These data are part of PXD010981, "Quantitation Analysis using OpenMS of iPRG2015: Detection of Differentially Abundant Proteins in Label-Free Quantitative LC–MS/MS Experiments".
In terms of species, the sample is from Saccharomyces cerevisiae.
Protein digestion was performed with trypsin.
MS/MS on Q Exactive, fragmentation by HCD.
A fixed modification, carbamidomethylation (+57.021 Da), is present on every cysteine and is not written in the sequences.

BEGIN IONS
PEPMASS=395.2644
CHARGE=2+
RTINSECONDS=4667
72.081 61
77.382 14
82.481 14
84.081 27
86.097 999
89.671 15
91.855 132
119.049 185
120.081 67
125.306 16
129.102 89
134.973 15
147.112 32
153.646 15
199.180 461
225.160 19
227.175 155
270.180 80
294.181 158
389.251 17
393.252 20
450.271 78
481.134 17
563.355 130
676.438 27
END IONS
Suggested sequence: LLIGVFK
Assignment confidence: 99%
Modifications: none; Formula: C40H68N8O8; Calculated monoisotopic mass: 788.5160 Da; Precursor error: -2.2 ppm; Share of listed intensity explained: 84%; Species: Saccharomyces cerevisiae
Identified fragments:
147.11  y1 +K
294.18  y2 +F
393.25  y3 +V
450.27  y4 +G
563.36  y5 +I
676.44  y6 +L
227.18  b2 +LL
129.10  y1-H2O
199.18  a2
270.18  internal-IGV
72.08  imm. V
84.08  imm. K-NH3
86.10  imm. L/I
120.08  imm. F